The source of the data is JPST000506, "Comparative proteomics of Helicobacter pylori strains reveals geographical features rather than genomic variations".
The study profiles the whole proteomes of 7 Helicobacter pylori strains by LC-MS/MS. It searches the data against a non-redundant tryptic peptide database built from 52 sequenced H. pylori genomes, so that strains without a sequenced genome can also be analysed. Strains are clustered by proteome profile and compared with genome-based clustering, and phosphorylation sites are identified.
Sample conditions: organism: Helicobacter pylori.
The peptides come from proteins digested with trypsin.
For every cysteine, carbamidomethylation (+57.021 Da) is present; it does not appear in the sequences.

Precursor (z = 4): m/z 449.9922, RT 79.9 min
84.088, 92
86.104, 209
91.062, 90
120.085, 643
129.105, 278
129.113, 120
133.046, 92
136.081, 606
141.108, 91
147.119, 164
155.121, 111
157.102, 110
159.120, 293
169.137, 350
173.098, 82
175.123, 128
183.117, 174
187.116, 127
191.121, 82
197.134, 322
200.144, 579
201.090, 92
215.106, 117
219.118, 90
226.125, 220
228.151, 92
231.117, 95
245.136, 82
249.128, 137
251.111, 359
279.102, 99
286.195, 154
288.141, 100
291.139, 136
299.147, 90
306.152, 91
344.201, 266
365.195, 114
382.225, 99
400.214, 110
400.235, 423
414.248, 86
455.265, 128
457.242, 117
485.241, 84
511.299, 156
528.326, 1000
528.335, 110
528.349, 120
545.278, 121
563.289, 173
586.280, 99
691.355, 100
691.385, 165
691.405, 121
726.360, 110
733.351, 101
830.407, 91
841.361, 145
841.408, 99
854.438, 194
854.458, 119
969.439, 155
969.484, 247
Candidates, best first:
- NIPVFASVDYYPQRK | 90%
Modifications: none
Elemental formula: C84H125N21O23
Theoretical neutral mass: 1795.9257 Da
Bonds covered: 4 of 14
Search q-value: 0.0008
Stretches of unproven order: N1-V8, P12-K15
Annotated peaks: y1-H2O (129.105); imm. R (129.113); a2 (200.144); y2-NH3 (286.195); internal PVF (344.201); internal PQR (382.225); y3-NH3 (414.248); y7++ (485.241); y4-NH3 (511.299); y4 (528.326); internal YPQR (545.278); y5 (691.385); y6 (854.458); y7 (969.484)